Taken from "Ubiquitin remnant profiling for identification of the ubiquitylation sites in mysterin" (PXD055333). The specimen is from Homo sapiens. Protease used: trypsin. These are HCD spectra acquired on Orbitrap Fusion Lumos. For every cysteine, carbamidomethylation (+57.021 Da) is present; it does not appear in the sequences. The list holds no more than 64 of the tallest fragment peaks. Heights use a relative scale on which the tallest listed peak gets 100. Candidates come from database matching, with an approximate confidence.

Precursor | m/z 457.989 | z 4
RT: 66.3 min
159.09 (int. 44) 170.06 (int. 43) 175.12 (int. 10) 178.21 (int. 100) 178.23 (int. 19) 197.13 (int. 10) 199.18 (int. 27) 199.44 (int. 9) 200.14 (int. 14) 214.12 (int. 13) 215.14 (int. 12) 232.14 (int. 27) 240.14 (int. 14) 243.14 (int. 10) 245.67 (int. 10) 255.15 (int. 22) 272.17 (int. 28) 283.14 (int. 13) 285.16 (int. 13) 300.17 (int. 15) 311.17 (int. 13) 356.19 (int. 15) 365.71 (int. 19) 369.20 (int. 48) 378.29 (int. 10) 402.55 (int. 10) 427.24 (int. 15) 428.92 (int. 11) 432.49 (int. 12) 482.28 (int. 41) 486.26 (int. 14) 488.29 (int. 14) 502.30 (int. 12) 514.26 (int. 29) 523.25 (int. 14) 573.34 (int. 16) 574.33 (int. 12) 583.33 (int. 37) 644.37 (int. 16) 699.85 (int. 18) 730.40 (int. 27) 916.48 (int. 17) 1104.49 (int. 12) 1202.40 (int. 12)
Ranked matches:
- WLIEK(gg)EGEFTLHGR	secure, 99%
Chemical formula: C83H125N23O24; Monoisotopic mass: 1827.9268 Da; Matched intensity: 42%; Cleavages seen: 8 of 13; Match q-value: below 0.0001; Protein: Non-structural maintenance of chromosomes element 1 homolog (NSMCE1, Q8WV22); Neutral mass: 1827.927 Da
What each peak is: 159.09: immonium W, 175.12: y1, 197.13: internal TL-18, 215.14: internal TL, 232.14: y2, 272.17: a2, 300.17: b2, 365.71: y6(2+), 369.20: y3, 482.28: y4, 514.26: y9-18(2+), 523.25: y9(2+), 583.33: y5, 699.85: y11-18(2+), 730.40: y6